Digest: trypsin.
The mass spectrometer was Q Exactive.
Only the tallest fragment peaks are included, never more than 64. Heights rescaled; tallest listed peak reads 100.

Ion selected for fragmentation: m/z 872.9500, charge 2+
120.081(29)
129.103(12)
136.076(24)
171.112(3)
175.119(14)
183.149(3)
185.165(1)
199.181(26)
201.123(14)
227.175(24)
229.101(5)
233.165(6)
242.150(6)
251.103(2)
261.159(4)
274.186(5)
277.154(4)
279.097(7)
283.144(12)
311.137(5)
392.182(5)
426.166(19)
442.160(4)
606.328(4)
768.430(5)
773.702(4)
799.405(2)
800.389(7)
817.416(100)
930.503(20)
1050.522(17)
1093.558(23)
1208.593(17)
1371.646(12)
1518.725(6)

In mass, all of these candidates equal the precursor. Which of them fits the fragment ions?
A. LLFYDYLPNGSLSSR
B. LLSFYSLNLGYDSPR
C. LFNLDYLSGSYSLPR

The answer is A.

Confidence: 99%
Matched peaks:
175.119 y1
606.328 y6
817.416 y8
930.503 y9
1093.558 y10
1208.593 y11
1371.646 y12
1518.725 y13
227.175 b2
799.405 y8-H2O
800.389 y8-NH3
199.181 a2
201.123 SL internal
233.165 LF-CO internal
251.103 YD-CO internal
261.159 LF internal
277.154 YL internal
279.097 YD internal
283.144 FY-CO internal
311.137 FY internal
392.182 DYL internal
426.166 FYD internal
442.160 YDY internal
120.081 imm. F
136.076 imm. Y